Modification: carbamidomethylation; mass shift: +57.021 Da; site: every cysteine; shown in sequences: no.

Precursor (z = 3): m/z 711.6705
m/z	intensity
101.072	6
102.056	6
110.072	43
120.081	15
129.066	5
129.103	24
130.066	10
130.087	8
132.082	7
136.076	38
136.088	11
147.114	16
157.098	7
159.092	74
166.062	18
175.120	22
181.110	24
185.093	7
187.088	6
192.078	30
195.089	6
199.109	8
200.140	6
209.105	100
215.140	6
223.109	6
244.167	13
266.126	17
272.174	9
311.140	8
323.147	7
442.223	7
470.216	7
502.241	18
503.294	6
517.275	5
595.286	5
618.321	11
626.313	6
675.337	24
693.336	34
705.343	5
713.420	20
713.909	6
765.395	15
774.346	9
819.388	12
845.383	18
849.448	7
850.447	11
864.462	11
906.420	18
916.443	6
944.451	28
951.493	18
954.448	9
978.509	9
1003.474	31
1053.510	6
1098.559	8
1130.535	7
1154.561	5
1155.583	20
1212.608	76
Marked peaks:
* 147.114 = y1+
* 705.343 = y6+
* 819.388 = y7+
* 906.420 = y8+
* 1003.474 = y9+
* 502.241 = y9++
* 595.286 = y10++
* 774.346 = b7+
* 845.383 = b8+
* 944.451 = b9+
* 1130.535 = b10+
* 129.103 = y1-H2O+
* 130.087 = y1-NH3+
* 223.109 = a2+
* 102.056 = imm E
* 110.072 = imm H
* 136.076 = imm Y
* 159.092 = imm W
ID: YSTGDHLAVWPSNSDENIK
Certainty: near certain
PTMs: none
Precursor error: +4.0 ppm
Share of listed intensity explained: 35%
Bond coverage: 8 of 18
Taxon: Candida albicans
Precursor neutral mass: 2131.990 Da
Order taken from the database: Y1-L7, S14-I18

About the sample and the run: The material is from Candida albicans. The study examines how loss of the main mitochondrial RNA-degrading complex (mtEXO) changes the mitochondrial proteome of Candida albicans. Proteins from mitochondria isolated from mutant and control strains were compared by LC-MS/MS. Recorded for this sample: material: isolated mitochondria; extract: FASP trypsin digest. Protein digestion was performed with trypsin. Instrument and fragmentation method: LTQ Orbitrap Elite, HCD.